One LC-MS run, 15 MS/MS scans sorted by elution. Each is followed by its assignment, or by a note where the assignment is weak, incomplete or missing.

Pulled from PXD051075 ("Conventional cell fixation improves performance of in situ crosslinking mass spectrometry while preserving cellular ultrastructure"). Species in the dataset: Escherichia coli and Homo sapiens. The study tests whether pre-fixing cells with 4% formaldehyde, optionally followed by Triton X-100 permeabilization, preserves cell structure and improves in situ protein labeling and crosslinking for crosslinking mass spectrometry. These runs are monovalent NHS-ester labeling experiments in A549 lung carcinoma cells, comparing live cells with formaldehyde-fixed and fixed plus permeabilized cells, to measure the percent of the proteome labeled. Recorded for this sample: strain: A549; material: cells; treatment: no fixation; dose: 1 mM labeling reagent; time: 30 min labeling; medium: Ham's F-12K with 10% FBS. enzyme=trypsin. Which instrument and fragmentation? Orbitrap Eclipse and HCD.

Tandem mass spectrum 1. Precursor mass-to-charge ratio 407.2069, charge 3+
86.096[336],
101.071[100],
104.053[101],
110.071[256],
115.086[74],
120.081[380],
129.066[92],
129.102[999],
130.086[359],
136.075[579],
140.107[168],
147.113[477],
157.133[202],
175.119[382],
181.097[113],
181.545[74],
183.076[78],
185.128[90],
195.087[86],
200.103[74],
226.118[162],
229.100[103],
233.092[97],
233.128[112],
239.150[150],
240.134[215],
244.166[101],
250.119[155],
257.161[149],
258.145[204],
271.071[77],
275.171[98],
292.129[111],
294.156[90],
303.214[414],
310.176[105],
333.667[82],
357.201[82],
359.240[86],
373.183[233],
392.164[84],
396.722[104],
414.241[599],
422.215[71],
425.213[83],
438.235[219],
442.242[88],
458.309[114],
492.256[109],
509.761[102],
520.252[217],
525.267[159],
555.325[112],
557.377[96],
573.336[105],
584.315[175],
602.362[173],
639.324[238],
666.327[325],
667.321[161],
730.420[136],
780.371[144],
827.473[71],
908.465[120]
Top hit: NYDPQK(+56.03)DKR (0.75); else NYDPQKDK(+56.03)R (0.15)
Fragment ions (first sequence): 175.119 [y1], 303.214 [y2], 602.362 [y4], 730.420 [y5], 827.473 [y6], 414.241 [y6(2+)], 357.201 [y5-NH3(2+)], 250.119 [a2], 525.267 [int(DPQK(+56.03))], 101.071 [Imm-Q], 136.075 [Imm-Y]

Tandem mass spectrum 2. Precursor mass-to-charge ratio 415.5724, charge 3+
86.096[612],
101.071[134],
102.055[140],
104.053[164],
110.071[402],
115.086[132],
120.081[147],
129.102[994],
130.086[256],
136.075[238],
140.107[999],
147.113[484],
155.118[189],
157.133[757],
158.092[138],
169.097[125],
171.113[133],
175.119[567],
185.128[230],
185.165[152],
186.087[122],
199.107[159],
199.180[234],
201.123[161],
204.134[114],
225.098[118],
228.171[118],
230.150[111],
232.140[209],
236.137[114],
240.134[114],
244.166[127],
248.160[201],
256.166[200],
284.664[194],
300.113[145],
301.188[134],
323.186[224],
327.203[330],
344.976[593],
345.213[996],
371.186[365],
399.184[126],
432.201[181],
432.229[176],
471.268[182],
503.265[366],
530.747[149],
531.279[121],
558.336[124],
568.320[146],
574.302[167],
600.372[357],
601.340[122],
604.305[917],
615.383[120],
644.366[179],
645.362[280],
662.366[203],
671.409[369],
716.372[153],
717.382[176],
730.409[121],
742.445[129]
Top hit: KTAMAAAK(+56.03)APTK (0.90)
Fragment ions: 147.113 [y1], 248.160 [y2], 345.213 [y3], 600.372 [y5], 671.409 [y6], 742.445 [y7], 230.150 [b2], 301.188 [b3], 432.229 [b4], 503.265 [b5], 574.302 [b6], 129.102 [y1-H2O], 130.086 [y1-NH3], 327.203 [y3-H2O], 104.053 [Imm-M]

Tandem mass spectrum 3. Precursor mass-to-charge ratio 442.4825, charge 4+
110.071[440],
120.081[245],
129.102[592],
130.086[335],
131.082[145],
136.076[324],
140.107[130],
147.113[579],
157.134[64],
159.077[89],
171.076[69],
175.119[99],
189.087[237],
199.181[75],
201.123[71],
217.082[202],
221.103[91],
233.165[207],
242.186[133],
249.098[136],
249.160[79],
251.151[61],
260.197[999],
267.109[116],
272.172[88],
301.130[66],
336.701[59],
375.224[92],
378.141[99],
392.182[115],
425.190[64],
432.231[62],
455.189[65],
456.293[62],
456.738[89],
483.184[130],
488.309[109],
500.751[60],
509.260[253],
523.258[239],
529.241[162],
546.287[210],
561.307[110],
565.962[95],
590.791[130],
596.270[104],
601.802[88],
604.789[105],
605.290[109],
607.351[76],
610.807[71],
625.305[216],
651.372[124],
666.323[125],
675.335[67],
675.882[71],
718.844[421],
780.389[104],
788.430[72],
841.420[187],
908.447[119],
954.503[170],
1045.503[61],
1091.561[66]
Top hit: ASEEHLK(+56.03)QHYIDLK (0.80); else anything else (0.20)
Fragment ions: 147.113 [y1], 260.197 [y2], 375.224 [y3], 488.309 [y4], 651.372 [y5], 788.430 [y6], 607.351 [y9(2+)], 675.882 [y10(2+)], 565.962 [y13(3+)], 159.077 [b2], 129.102 [y1-H2O], 130.086 [y1-NH3], 242.186 [y2-H2O], 131.082 [a2], 392.182 [int(YID)], 483.184 [int(SEEH)], 529.241 [int(HYID)], 110.071 [Imm-H], 136.076 [Imm-Y]

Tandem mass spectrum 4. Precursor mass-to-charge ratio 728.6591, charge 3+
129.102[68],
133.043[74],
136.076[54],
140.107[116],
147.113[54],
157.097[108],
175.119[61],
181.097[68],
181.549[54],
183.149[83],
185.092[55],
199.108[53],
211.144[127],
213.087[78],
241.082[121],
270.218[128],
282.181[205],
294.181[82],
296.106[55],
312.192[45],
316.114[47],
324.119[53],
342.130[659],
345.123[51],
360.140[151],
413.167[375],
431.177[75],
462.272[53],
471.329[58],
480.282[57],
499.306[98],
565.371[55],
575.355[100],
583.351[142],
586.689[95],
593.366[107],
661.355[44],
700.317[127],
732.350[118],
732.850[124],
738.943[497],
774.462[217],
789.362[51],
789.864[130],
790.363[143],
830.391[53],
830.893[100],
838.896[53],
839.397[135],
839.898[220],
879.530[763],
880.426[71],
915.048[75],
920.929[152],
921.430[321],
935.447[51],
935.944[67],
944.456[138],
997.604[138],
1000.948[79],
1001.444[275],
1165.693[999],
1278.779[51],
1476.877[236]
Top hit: SPC(+57.02)YVDK(+56.03)NC(+57.02)DLDVAC(+57.02)RR (0.35); else anything else (0.65)
Fragment ions: 175.119 [y1], 661.355 [y5], 789.362 [y12(2+)], 838.896 [y13(2+)], 185.092 [b2], 345.123 [b3], 157.097 [a2], 133.043 [Imm-C(cam)], 136.076 [Imm-Y]

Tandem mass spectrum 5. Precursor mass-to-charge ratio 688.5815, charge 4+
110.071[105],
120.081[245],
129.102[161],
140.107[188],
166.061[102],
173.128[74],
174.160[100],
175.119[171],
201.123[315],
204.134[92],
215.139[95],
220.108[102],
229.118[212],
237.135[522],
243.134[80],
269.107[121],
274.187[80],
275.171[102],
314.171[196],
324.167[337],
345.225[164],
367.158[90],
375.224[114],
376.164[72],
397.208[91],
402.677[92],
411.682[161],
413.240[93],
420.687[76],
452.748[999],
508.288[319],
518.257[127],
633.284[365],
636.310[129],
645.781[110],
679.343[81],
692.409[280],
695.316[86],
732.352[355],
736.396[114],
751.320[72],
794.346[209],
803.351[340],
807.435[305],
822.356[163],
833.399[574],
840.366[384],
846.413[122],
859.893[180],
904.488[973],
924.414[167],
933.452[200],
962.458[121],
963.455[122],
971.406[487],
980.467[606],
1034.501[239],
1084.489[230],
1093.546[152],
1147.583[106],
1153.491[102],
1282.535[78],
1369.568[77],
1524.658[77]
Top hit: VHSPSGAVEEC(+57.02)HVSELEPDK(+56.03)YAVR (0.90)
Fragment ions: 175.119 [y1], 274.187 [y2], 345.225 [y3], 508.288 [y4], 692.409 [y5], 807.435 [y6], 904.488 [y7], 452.748 [y7(2+)], 237.135 [b2], 324.167 [b3], 636.310 [b7], 1153.491 [b11], 645.781 [b12(2+)], 695.316 [b13(2+)], 803.351 [b15(2+)], 859.893 [b16(2+)], 924.414 [b17(2+)], 846.413 [b9-H2O], 794.346 [b15-H2O(2+)], 201.123 [int(VE-CO)], 215.139 [int(EL-CO)], 229.118 [int(VE)], 243.134 [int(EL)], 397.208 [int(PDK(+56.03))], 110.071 [Imm-H]

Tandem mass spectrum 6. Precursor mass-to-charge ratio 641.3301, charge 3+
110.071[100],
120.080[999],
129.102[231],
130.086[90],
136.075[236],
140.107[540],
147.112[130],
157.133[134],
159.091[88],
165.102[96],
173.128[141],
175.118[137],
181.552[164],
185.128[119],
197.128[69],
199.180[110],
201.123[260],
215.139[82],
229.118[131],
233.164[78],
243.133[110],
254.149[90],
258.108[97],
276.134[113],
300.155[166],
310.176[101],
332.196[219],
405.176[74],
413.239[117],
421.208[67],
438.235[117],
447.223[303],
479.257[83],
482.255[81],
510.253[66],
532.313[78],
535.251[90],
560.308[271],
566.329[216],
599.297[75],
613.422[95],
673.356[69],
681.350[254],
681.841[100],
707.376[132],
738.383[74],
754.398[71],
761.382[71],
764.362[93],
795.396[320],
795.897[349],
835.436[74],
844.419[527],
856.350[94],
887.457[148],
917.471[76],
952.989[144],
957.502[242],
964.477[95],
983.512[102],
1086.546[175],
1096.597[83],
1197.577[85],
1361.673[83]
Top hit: FK(+56.03)DIFQEIYDKQYK at M+1 (0.90)
Fragment ions: 147.112 [y1], 310.176 [y2], 438.235 [y3], 566.329 [y4], 681.350 [y5], 844.419 [y6], 957.502 [y7], 479.257 [y7(2+)], 1086.546 [y8], 1361.673 [y10], 795.396 [y12(2+)], 887.457 [y13(2+)], 332.196 [b2], 447.223 [b3], 560.308 [b4], 707.376 [b5], 835.436 [b6], 964.477 [b7], 129.102 [y1-H2O], 130.086 [y1-NH3], 421.208 [y3-NH3], 1197.577 [y9-NH3], 599.297 [y9-NH3(2+)], 532.313 [a4], 201.123 [int(DI-CO)], 215.139 [int(EI-CO)], 229.118 [int(DI)], 243.133 [int(EI)], 258.108 [int(QE)], 276.134 [int(FQ)], 300.155 [int(K(+56.03)D)], 405.176 [int(FQE)], 413.239 [int(K(+56.03)DI)], 535.251 [int(YDKQ)], 120.080 [Imm-F], 136.075 [Imm-Y], 795.897 [y12(2+)+i]

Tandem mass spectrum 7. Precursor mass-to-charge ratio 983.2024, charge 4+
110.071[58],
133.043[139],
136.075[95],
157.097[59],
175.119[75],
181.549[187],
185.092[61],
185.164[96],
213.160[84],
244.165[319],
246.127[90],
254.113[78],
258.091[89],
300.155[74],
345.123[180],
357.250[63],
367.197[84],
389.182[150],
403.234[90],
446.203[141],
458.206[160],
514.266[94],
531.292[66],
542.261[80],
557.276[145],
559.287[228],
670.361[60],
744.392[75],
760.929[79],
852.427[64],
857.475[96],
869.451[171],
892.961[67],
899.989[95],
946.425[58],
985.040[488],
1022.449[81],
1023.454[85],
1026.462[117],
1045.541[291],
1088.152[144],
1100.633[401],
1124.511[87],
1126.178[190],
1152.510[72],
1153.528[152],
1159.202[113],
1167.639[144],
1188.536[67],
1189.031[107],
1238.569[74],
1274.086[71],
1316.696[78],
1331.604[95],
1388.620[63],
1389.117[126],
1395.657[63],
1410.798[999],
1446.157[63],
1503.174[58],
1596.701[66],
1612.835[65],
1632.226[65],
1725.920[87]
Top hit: SPC(+57.02)IVLADADLDNAVEFAHHGVFYHQ(+0.98)GQC(+57.02)C(+57.02)IAASR (0.55); else SPC(+57.02)IVLADADLDN(+0.98)AVEFAHHGVFYHQGQC(+57.02)C(+57.02)IAASR (0.15); else SPC(+57.02)IVLADADLDNAVEFAHHGVFYHQGQC(+57.02)C(+57.02)IAASR at M+1 (0.10); else anything else (0.20)
Fragment ions (first sequence): 175.119 [y1], 1022.449 [y9], 946.425 [y16(2+)], 1188.536 [y20(2+)], 185.092 [b2], 345.123 [b3], 458.206 [b4], 557.276 [b5], 670.361 [b6], 1446.157 [b26-NH3(2+)], 157.097 [a2], 110.071 [Imm-H], 133.043 [Imm-C(cam)], 136.075 [Imm-Y], 1023.454 [y9+i], 1189.031 [y20(2+)+i]

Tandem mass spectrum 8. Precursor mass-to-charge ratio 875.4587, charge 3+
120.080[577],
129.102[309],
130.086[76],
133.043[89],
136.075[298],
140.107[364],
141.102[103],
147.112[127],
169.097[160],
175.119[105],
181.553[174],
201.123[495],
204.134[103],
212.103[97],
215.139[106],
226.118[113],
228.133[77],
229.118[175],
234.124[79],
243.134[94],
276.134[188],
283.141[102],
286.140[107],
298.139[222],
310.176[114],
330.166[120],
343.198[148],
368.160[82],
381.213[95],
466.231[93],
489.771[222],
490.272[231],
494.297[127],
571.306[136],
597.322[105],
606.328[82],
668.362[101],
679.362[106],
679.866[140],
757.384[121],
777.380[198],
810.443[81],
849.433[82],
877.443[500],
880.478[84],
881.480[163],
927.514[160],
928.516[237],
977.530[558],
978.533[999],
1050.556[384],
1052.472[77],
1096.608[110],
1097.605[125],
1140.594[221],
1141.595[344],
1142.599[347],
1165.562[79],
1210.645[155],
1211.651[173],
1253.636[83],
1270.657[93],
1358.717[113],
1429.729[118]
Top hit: DITGK(+56.03)LKDPANFQYPAESVLAYK (0.85); else anything else (0.15)
Fragment ions: 147.112 [y1], 310.176 [y2], 381.213 [y3], 494.297 [y4], 880.478 [y8], 977.530 [y9], 1140.594 [y10], 849.433 [y15(2+)], 229.118 [b2], 330.166 [b3], 571.306 [b5], 927.514 [b8], 129.102 [y1-H2O], 130.086 [y1-NH3], 201.123 [a2], 283.141 [int(PAN)], 298.139 [int(PAE)], 343.198 [int(TGK(+56.03))], 597.322 [int(PAESVL)], 120.080 [Imm-F], 136.075 [Imm-Y]

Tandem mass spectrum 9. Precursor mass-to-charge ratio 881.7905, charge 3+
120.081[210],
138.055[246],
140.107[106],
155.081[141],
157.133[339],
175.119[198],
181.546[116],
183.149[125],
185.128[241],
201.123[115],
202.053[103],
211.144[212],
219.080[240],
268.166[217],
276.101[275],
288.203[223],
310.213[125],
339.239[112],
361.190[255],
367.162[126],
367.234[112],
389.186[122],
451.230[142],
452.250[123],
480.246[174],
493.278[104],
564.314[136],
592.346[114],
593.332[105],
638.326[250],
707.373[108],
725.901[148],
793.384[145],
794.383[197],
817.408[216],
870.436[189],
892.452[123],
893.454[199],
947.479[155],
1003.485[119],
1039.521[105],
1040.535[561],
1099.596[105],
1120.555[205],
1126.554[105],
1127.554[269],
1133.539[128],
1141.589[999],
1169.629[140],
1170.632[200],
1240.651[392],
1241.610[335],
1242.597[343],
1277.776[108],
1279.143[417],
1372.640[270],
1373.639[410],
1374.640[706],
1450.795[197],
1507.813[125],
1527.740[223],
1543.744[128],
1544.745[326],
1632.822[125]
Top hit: AIADTGANVVVTGGK(+57.02)VADMALHYANK (0.25); else AIAD(+57.02)TGANVVVTGGKVADMALHYANK (0.05); else anything else (0.70)
Fragment ions (first sequence): 947.479 [y8], 1133.539 [y10], 1632.822 [y15], 185.128 [b2], 1169.629 [b13], 157.133 [a2], 1170.632 [b13+i]

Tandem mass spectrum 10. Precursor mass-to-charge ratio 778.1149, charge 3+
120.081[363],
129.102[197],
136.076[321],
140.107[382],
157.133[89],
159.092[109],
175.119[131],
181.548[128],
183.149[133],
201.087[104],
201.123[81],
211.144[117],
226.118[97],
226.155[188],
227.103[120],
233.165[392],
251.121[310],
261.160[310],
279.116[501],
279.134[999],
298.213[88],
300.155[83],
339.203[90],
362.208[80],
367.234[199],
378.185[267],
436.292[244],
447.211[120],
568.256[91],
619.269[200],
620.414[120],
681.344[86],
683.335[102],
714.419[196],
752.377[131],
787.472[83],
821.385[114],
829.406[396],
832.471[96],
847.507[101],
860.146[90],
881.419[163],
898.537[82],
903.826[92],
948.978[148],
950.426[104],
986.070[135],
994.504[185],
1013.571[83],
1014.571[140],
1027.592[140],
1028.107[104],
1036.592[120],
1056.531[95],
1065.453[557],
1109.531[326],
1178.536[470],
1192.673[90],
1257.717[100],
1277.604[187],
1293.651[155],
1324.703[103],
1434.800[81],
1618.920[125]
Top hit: IFTPLLHQIELEK(+56.03)PKPIPY (0.40); else anything else (0.60)
Fragment ions: 279.134 [y2], 714.419 [y6], 898.537 [y7], 1027.592 [y8], 986.070 [y16(2+)], 1036.592 [y17(2+)], 261.160 [b2], 362.208 [b3], 1192.673 [b10], 1434.800 [b12], 1618.920 [b13], 233.165 [a2], 436.292 [int(PKPI)], 120.081 [Imm-F], 136.076 [Imm-Y]

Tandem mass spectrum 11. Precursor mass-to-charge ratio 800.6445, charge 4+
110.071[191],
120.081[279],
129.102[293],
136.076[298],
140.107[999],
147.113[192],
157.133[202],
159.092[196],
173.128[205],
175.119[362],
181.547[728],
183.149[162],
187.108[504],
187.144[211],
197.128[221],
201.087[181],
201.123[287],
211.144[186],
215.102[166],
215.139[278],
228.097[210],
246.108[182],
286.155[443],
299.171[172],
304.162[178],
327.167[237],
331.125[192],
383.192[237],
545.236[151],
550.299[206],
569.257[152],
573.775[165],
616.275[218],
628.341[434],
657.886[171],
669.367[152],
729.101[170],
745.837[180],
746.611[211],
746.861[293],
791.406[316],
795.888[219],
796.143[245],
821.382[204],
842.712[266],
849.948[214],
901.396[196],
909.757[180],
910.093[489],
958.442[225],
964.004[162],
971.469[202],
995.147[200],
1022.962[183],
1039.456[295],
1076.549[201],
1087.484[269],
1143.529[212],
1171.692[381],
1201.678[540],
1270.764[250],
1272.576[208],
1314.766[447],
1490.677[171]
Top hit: unknown

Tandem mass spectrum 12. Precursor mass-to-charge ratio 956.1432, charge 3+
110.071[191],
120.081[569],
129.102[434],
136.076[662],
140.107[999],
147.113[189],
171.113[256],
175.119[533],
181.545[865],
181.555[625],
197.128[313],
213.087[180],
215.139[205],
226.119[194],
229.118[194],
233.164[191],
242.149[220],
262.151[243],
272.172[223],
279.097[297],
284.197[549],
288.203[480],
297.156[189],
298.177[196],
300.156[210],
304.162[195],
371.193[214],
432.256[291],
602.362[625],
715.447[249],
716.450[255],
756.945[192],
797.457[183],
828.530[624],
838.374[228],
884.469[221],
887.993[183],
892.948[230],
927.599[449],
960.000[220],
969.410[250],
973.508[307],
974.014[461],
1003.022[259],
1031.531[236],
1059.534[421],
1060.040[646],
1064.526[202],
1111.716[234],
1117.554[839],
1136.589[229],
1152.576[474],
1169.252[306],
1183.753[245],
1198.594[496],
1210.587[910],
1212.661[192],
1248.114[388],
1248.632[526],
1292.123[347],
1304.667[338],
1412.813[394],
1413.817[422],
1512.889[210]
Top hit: LGIYDADGDGDFDVDDAK(+57.02)VLLGLKER (0.70); else anything else (0.30)
Fragment ions: 175.119 [y1], 304.162 [y2], 432.256 [y3], 602.362 [y5], 715.447 [y6], 828.530 [y7], 927.599 [y8], 1183.753 [y10], 1413.817 [y12], 1512.889 [y13], 756.945 [y13(2+)], 887.993 [y15(2+)], 974.014 [y17(2+)], 1031.531 [y18(2+)], 1060.040 [y19(2+)], 1117.554 [y20(2+)], 1210.587 [y22(2+)], 1292.123 [y23(2+)], 171.113 [b2], 284.197 [b3], 279.097 [int(YD)], 120.081 [Imm-F], 136.076 [Imm-Y]

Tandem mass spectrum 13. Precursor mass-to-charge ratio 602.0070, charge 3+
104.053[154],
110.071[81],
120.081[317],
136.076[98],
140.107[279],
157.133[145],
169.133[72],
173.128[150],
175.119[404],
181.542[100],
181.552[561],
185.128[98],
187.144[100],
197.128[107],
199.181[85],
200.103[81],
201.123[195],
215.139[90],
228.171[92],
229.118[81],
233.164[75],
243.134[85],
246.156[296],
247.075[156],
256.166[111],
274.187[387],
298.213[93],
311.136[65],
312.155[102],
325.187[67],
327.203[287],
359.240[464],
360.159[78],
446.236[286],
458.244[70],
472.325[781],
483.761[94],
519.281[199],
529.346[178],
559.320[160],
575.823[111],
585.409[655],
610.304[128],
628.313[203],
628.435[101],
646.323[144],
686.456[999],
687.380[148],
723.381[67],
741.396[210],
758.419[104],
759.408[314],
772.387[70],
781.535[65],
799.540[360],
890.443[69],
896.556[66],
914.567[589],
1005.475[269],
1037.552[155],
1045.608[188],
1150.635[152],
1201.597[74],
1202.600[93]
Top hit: (+56.03)-KAAMTSLMDLTLLLAR (0.70); else K(+56.03)AAMTSLMDLTLLLAR (0.20)
Fragment ions (first sequence): 175.119 [y1], 246.156 [y2], 359.240 [y3], 472.325 [y4], 585.409 [y5], 686.456 [y6], 799.540 [y7], 914.567 [y8], 1045.608 [y9], 185.128 [b1], 256.166 [b2], 327.203 [b3], 458.244 [b4], 646.323 [b6], 759.408 [b7], 890.443 [b8], 1005.475 [b9], 610.304 [b11(2+)], 781.535 [y7-H2O], 896.556 [y8-H2O], 628.313 [b6-H2O], 741.396 [b7-H2O], 1201.597 [b11-H2O], 157.133 [a1], 228.171 [a2], 173.128 [int(SL-CO)], 187.144 [int(LT-CO)], 197.128 [int(LT-H2O)], 201.123 [int(SL)], 215.139 [int(LT)], 229.118 [int(DL)], 247.075 [int(MD)], 298.213 [int(LLA)], 360.159 [int(LMD)], 104.053 [Imm-M], 1202.600 [b11-H2O+i]

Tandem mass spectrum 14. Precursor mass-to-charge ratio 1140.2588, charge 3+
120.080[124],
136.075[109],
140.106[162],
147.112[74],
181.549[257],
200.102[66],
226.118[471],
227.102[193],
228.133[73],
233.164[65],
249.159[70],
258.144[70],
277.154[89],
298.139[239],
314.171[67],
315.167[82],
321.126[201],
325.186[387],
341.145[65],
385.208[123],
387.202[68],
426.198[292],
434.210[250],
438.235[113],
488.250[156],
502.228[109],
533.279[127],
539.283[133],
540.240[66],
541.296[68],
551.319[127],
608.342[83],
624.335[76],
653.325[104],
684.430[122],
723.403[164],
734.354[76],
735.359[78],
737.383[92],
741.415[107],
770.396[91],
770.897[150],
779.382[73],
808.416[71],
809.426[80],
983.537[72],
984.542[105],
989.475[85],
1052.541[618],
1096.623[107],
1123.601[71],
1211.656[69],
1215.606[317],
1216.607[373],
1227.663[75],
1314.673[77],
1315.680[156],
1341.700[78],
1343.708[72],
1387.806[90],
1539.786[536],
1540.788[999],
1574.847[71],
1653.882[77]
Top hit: GVAEK(+56.03)TVLELMNPEAQLPQVYPFAADLYQK (0.90)
Fragment ions: 147.112 [y1], 438.235 [y3], 551.319 [y4], 737.383 [y6], 808.416 [y7], 1052.541 [y9], 1215.606 [y10], 1314.673 [y11], 1539.786 [y13], 770.396 [y13(2+)], 228.133 [b3], 541.296 [b5], 741.415 [b7], 983.537 [b9], 1096.623 [b10], 1227.663 [b11], 1341.700 [b12], 258.144 [y2-NH3], 624.335 [b6-H2O], 723.403 [b7-H2O], 298.139 [int(PEA)], 325.186 [int(PQV)], 341.145 [int(NPE)], 385.208 [int(AEK(+56.03))], 387.202 [int(PFAA)], 426.198 [int(PEAQ)], 488.250 [int(PQVY)], 502.228 [int(PFAAD)], 539.283 [int(PEAQL)], 120.080 [Imm-F], 136.075 [Imm-Y], 770.897 [y13(2+)+i], 1216.607 [y10+i]

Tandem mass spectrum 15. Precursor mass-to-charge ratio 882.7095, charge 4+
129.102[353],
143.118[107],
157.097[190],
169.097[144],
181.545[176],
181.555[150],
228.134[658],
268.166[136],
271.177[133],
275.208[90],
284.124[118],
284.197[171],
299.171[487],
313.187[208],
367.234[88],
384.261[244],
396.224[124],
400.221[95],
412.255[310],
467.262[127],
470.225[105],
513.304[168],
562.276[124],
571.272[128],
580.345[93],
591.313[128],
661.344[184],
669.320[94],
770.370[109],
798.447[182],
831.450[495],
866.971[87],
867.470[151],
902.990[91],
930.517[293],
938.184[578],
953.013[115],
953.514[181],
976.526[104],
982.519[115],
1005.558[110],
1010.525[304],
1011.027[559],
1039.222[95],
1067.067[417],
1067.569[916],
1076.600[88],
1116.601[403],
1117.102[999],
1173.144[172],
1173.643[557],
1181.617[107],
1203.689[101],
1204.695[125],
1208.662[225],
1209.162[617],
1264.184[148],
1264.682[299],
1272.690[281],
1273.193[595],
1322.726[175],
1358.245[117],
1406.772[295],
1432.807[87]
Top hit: (+57.02)-GILADEDSSRPVWLKAINC(+57.02)ATSGVVGLVNC(+57.02)LR (0.25); else GILADEDSSRPVWLK(+57.02)AINC(+57.02)ATSGVVGLVNC(+57.02)LR (0.10); else anything else (0.65)
Fragment ions (first sequence): 562.276 [y4], 661.344 [y5], 831.450 [y7], 930.517 [y8], 1173.643 [y11], 228.134 [b2], 412.255 [b4], 271.177 [y2-NH3], 384.261 [a4]